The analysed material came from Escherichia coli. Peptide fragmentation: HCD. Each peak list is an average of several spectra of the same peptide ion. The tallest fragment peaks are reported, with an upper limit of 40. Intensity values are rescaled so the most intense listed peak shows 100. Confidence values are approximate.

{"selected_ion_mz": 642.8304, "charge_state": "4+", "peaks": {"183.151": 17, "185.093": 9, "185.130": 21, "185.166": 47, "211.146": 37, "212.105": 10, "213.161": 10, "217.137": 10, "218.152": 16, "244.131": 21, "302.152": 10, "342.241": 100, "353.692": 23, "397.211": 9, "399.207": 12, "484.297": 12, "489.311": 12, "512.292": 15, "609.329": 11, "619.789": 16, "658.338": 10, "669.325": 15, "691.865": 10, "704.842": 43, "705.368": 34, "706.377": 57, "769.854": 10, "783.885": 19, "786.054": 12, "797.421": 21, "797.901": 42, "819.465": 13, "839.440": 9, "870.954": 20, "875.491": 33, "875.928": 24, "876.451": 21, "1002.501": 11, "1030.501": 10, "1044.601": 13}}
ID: VIPSIAYTEPEVAWVGLTEKEAK plus a potassium ion in place of a proton (+37.956 Da), site not determined
Assignment confidence: 60%
Other contenders: none of these [40%]
Ion assignments:
y2 218.152
y8 875.491
y14^2 797.901
y21^3 786.054
b2 213.161
a2 185.166